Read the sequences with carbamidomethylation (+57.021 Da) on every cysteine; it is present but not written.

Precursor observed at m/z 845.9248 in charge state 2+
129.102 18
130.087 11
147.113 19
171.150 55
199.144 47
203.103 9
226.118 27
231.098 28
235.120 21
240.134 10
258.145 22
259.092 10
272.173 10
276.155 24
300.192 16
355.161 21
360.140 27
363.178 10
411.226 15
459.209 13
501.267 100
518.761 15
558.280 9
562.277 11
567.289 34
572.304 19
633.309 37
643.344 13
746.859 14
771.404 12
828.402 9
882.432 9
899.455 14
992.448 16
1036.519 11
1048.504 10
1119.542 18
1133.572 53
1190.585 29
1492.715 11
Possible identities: {"VVTEEPHQQAAPQEK": 0.99}
Modifications: none
Molecular formula: C72H115N21O26
Bonds covered: 11 of 14
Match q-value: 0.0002
From protein: Nucleolar protein 16 (CELE_F49E2.5, A0A4V0IKJ7)
Protein positions: 243-257
Peak assignments: y4 501.267, a2 171.150, y10 1133.572, b2 199.144, internal PHQQAA 633.309, y10++ 567.289, b11 1190.585, internal TE 231.098, internal TEE 360.140, internal PQ 226.118, y2 276.155, y2-H2O 258.145, internal PQE 355.161, internal PH 235.120, y1 147.113, y5 572.304, b10 1119.542, y1-H2O 129.102, b3 300.192, y9++ 518.761, b4-H2O 411.226, y13++ 746.859, y8 899.455, y6 643.344, internal VTEE 459.209, y7 771.404, y9 1036.519, y13 1492.715, y1-NH3 130.087, internal PHQQA 562.277, internal PHQ 363.178, internal EE 259.092, internal AAP 240.134, b9 1048.504, b5 558.280, internal TE-CO 203.103, y8-NH3 882.432

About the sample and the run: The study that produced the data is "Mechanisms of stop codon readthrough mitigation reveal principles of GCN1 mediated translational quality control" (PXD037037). Species listed for the study: Caenorhabditis elegans and Homo sapiens. Digested with trypsin. Instrument: Q Exactive HF (fragmentation by HCD).